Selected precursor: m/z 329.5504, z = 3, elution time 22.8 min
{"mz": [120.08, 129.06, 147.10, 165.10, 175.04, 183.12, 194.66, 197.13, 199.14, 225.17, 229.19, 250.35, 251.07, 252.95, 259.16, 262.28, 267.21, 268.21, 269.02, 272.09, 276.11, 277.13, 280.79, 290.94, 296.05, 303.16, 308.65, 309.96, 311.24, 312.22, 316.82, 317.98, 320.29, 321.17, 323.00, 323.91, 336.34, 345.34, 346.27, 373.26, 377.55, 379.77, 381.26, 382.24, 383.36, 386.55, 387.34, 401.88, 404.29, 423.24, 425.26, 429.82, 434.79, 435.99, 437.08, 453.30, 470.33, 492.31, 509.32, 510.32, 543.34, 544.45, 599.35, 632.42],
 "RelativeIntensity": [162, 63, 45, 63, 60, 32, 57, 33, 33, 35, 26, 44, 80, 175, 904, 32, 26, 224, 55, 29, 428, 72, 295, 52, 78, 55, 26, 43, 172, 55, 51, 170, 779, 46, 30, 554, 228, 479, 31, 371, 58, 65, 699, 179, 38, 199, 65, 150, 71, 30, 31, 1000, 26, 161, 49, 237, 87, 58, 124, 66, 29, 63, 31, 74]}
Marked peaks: 175.04 y1 +R | 303.16 y2 +K | 404.29 y3 +T | 259.16 y4++ +L | 632.42 y5 +D | 373.26 y6++ +I | 429.82 y7++ +L | 470.33 b4 | 323.91 parent-H2O+++
Candidate peptides:
* KLIDLTKR | likely
* KIIDLTKR | long shot
Leucine and isoleucine cannot be told apart here.

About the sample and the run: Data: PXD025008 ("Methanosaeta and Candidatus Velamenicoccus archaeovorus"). Sample conditions: run type: fraction series; organism: Methanosaeta and Candidatus Velamenicoccus archaeovorus (enrichment culture); material: cells; medium: methanogenic medium with limonene as carbon source; fraction: gel slice 10. The peptides result from digestion with trypsin. Run on LTQ Orbitrap Velos, fragmented with CID. Fragment m/z values are accurate only to about 0.5.